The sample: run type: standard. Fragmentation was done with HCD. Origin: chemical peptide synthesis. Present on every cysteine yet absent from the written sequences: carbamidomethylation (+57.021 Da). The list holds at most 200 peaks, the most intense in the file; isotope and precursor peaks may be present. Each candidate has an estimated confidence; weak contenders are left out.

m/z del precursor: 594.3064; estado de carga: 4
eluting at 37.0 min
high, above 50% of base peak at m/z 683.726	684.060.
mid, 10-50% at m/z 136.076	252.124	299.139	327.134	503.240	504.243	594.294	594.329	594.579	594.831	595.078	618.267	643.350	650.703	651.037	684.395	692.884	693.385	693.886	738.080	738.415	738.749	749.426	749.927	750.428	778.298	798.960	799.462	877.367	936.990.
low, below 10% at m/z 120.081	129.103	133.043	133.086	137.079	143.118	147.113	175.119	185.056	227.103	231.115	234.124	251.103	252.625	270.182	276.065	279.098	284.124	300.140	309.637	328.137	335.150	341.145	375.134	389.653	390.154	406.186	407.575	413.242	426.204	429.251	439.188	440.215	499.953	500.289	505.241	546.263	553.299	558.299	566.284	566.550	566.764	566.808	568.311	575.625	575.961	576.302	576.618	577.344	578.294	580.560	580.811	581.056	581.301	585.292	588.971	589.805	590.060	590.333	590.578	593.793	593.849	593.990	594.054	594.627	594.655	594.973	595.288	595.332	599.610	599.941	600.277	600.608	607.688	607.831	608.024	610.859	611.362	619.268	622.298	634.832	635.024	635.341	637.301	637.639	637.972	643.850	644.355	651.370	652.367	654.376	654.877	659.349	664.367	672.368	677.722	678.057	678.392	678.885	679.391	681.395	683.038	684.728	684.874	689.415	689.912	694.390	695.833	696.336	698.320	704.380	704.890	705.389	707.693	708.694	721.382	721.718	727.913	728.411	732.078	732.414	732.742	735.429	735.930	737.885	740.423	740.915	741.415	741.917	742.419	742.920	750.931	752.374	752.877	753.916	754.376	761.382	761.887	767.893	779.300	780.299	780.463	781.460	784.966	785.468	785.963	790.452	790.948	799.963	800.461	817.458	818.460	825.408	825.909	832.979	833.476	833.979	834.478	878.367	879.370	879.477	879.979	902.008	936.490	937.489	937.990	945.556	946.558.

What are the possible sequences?
GLVYRDLKPENVLVCDPACR
Chance of being right: 99%

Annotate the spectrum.
imm C(cam) at 133.043 | imm Y at 136.076 | imm Y+i at 137.079 | a_2 at 143.118 | y_1 at 175.119 | int(PE) at 227.103 | y_4^2 at 252.124 | y_4^2+i at 252.625 | b_3 at 270.182 | int(CD) at 276.065 | int(DPA) at 284.124 | y_5^2 at 309.637 | y_2 at 335.150 | int(PEN) at 341.145 | int(VCD) at 375.134 | y_6^2 at 389.653 | y_6^2+i at 390.154 | y_3 at 406.186 | y_7^2 at 439.188 | int(PENV) at 440.215 | b_13^3 at 499.953 | b_13^3+i at 500.289 | y_4 at 503.240 | y_4+i at 504.243 | int(PENVL) at 553.299 | p-H2O^4 at 589.805 | p-H2O^4+i at 590.060 | y_5 at 618.267 | y_5+i at 619.268 | b_11-NH3^2 at 634.832 | b_11^2 at 643.350 | b_11^2+i at 643.850 | b_11^2+2i at 644.355 | int(PENVLV) at 652.367 | b_12^2 at 692.884 | b_12^2+i at 693.385 | b_12^2+2i at 693.886 | b_12^2+3i at 694.390 | b_6 at 704.380 | b_6+i at 705.389 | b_13-H2O^2 at 740.423 | b_13-NH3^2 at 740.915 | b_13-NH3^2+i at 741.415 | b_13-NH3^2+2i at 741.917 | b_13-NH3^2+3i at 742.419 | b_13^2 at 749.426 | b_13^2+i at 749.927 | b_13^2+2i at 750.428 | b_13^2+3i at 750.931 | y_6 at 778.298 | y_6+i at 779.300 | y_6+2i at 780.299 | b_14-NH3^2 at 790.452 | b_14-NH3^2+i at 790.948 | b_14^2 at 798.960 | b_14^2+i at 799.462 | b_14^2+2i at 799.963 | b_14^2+3i at 800.461 | b_7 at 817.458 | b_7+i at 818.460 | y_7 at 877.367 | y_7+i at 878.367 | y_7+2i at 879.370 | b_16^2 at 936.490 | b_16^2+i at 936.990 | b_16^2+2i at 937.489 | b_16^2+3i at 937.990 | b_8 at 945.556 | b_8+i at 946.558

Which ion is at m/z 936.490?
Ion: b_16^2. m/z: 936.490. Corresponds to the first 16 residues (GLVYRDLKPENVLVCD), charge 2+.

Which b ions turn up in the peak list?
b3, b6, b7, b8, b11, b12, b13, b14 and b16.

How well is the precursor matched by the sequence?
The calculated m/z comes out at 594.3056, for an error of +1.3 ppm.

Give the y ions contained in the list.
y1, y2, y3, y4, y5, y6 and y7.